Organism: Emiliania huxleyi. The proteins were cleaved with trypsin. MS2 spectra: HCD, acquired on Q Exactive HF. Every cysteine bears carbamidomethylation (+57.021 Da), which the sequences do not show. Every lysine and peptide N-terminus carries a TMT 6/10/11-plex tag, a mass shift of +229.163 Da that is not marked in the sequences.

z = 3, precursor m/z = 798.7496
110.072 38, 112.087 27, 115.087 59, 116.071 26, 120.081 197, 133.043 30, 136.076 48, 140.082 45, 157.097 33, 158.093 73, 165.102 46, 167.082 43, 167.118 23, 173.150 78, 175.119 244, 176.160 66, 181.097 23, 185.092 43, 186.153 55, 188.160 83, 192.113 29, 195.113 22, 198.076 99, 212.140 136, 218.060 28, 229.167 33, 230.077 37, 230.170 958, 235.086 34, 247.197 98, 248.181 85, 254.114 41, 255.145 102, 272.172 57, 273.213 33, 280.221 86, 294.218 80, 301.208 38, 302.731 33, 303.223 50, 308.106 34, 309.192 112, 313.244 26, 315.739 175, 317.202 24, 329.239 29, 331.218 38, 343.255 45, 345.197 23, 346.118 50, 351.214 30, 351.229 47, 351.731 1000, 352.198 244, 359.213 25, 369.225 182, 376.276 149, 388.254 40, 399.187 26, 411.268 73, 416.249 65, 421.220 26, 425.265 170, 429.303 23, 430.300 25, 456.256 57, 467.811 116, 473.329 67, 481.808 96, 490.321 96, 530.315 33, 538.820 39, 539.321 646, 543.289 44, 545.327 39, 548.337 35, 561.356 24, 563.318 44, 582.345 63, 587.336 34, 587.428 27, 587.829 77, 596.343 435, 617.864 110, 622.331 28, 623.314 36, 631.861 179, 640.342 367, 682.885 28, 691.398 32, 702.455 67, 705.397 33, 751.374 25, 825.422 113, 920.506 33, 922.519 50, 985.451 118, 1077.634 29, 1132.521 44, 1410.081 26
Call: KDFLDNAFCGQPSSPPR 99%
Modifications: only the fixed ones
Elemental formula: C100[13C]8H166N26[15N]2O31S
Calculated mass: 2393.2204 Da
Precursor error: +2.8 ppm
Bond coverage: 15 of 16
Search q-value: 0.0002
Observed mass: 2393.227 Da
Order not fixed by the main ion series: G10-Q11
Fragment matches:
mz,ion
175.12,y1+
272.17,y2+
369.23,y3+
456.26,y4+
543.29,y5+
640.34,y6+
825.42,y8+
985.45,y9+
1132.52,y10+
587.43,b1+
294.22,b1++
702.46,b2+
351.73,b2++
425.27,b3++
481.81,b4++
1077.63,b5+
539.32,b5++
596.34,b6++
631.86,b7++
705.40,b8++
158.09,y1-NH3+
255.15,y2-NH3+
351.21,y3-H2O+
352.20,y3-NH3+
622.33,y6-H2O+
623.31,y6-NH3+
751.37,y7-NH3+
530.32,b5-H2O++
587.34,b6-H2O++
587.83,b6-NH3++
157.10,internal PS-CO
167.08,internal PS-H2O
167.12,internal PP-CO
185.09,internal PS
195.11,internal PP
218.06,internal CG
230.08,internal DN
308.11,internal FC
346.12,internal CGQ
112.09,Imm-R-NH3
120.08,Imm-F
133.04,Imm-C(cam)
230.17,intact tag